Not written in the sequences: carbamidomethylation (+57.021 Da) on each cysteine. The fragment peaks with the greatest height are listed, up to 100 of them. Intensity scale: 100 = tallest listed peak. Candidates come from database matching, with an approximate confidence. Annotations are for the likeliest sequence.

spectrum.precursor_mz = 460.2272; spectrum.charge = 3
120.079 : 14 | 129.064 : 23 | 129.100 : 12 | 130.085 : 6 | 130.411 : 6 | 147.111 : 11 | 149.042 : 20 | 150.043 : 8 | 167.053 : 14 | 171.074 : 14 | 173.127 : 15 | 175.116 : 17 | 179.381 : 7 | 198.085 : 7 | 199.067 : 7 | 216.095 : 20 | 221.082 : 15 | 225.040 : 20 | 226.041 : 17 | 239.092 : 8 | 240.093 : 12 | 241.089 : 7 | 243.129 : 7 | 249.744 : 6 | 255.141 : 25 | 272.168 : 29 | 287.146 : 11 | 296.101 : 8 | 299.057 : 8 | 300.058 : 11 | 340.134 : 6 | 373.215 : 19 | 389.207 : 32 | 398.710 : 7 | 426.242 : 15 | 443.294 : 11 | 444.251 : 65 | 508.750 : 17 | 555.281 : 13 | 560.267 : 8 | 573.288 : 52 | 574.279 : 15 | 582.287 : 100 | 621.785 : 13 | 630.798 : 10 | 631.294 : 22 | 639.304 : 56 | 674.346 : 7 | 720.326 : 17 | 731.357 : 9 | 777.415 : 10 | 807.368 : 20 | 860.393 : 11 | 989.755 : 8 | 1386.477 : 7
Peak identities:
175.12	y1
272.17	y2
373.22	y3
444.25	y4
573.29	y5
287.15	y5^2+
674.35	y6
731.36	y7
860.39	y8
508.75	y9^2+
582.29	y10^2+
639.30	y11^2+
216.10	b2
255.14	y2-NH3
426.24	y4-H2O
555.28	y5-H2O
630.80	y11-NH3^2+
198.09	b2-H2O
199.07	b2-NH3
120.08	imm(F)
Matches:
1. TNFREGTEATPR (confidence 99%)
Chemical formula: C57H91N19O21; Calculated mass: 1377.6637 Da; Precursor error: -2.8 ppm; Intensity explained: 54%; Measured neutral mass: 1377.660 Da

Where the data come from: The peptides come from proteins digested with trypsin. How were the spectra acquired? On Orbitrap Exploris 480, using HCD.